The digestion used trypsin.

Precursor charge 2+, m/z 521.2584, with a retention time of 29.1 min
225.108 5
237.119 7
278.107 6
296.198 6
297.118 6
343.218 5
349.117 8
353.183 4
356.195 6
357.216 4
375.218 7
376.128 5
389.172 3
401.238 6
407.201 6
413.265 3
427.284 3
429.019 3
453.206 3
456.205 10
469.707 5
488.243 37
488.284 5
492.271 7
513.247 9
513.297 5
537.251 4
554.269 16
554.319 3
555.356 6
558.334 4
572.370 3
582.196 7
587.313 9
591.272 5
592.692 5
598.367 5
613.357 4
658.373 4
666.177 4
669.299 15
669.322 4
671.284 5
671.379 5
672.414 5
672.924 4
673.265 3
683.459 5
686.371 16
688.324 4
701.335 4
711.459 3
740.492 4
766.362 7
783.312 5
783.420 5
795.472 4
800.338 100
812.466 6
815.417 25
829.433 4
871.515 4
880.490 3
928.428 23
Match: LKMDFMTR
How sure: 99%
Modified residues: none | Formula: C45H76N12O12S2 | Monoisotopic mass: 1040.5147 Da | Error: -12.0 ppm | Matched intensity: 45% | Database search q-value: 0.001 | Residues the ladder does not order: T7-R8
Fragment matches: 356.195 -> b3-NH3, 407.201 -> y3, 456.205 -> y7-NH3(2+), 488.243 -> b4, 537.251 -> y4-NH3, 554.269 -> y4, 669.299 -> y5, 766.362 -> b6, 783.312 -> y6-NH3, 800.338 -> y6, 928.428 -> y7